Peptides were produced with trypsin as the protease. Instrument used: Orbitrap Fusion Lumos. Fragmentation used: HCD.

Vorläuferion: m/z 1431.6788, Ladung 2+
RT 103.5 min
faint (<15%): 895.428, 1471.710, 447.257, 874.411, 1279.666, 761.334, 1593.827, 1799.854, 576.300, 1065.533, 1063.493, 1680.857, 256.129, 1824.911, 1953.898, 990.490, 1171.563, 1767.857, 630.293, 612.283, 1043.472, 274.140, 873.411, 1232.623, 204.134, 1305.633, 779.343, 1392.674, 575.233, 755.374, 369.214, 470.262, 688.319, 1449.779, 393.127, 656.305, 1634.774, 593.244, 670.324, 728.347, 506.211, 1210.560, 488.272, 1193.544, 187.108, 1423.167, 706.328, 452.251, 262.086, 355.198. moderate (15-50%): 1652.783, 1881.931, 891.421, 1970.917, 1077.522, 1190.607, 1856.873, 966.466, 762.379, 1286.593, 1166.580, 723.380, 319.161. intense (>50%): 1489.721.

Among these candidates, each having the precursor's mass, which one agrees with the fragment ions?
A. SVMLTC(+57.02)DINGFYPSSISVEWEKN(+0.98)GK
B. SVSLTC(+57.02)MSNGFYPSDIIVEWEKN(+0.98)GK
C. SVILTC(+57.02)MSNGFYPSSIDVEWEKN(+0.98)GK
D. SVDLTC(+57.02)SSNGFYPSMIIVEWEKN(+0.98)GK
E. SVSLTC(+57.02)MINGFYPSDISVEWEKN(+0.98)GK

Choose E, SVSLTC(+57.02)MINGFYPSDISVEWEKN(+0.98)GK.

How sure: good
Fragment annotation:
187.108,b2
204.134,y2
256.129,b3-H2O
262.086,internal-TC(+57.02)
274.140,b3
319.161,y3
369.214,b4-H2O
393.127,internal-TC(+57.02)M
447.257,y4
470.262,b5-H2O
488.272,b5
506.211,internal-LTC(+57.02)M
576.300,y5
630.293,b6-H2O
688.319,y12-NH3²⁺
761.334,b7-H2O
762.379,y6
779.343,b7
873.411,y7-H2O
874.411,b8-H2O
891.421,y7
990.490,y8
1063.493,b10
1077.522,y9
1190.607,y10
1193.544,b11-NH3
1210.560,b11
1286.593,y22-NH3²⁺
1305.633,y11
1392.674,y12
1423.167,prec-NH3²⁺
1471.710,y13-H2O
1489.721,y13
1634.774,y14-H2O
1652.783,y14
1799.854,y15
1856.873,y16
1953.898,b18-H2O
1970.917,y17